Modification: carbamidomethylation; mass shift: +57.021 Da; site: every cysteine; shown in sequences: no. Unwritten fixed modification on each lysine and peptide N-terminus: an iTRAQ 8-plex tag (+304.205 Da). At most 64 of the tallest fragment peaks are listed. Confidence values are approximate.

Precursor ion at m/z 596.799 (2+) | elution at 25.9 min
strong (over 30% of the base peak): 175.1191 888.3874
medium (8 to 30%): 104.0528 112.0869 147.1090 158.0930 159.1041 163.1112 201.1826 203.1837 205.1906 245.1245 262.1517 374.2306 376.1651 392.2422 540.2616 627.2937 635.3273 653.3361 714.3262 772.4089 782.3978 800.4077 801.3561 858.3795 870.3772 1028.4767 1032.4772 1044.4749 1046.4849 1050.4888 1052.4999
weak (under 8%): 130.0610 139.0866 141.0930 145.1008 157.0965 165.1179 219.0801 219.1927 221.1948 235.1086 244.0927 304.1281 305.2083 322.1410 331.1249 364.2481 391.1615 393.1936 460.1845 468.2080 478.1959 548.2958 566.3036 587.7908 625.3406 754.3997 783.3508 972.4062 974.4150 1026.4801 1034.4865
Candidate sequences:
1. SSSSFMSR | 99%
Chemical formula: C42[13C]7H81N14[15N]O17S
Monoisotopic mass: 1191.5861 Da
Intensity explained: 40%
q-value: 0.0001
Neutral mass: 1191.583 Da
Order taken from the database: none
Marked peaks: 104.0528 is immonium M, 112.0869 is immonium R-17, 158.0930 is y1-17, 175.1191 is y1, 245.1245 is y2-17, 262.1517 is y2, 304.1281 is internal-SSF-18, 322.1410 is internal-SSF, 364.2481 is a1, 376.1651 is y3-17, 392.2422 is b1, 393.1936 is y3, 540.2616 is y4, 548.2958 is b3-18, 566.3036 is b3, 587.7908 is prec-18^2+, 627.2937 is y5, 635.3273 is b4-18, 653.3361 is b4, 714.3262 is y6, 782.3978 is b5-18, 783.3508 is y7-18, 800.4077 is b5, 801.3561 is y7

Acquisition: Sample source (organism): Capra hircus. Recorded for this sample: strain: Anhui white goat; material: ovary; itraq mix: prepubertal and pubertal ovaries. Protein cleavage by trypsin. Mass spectrometer: Q Exactive HF.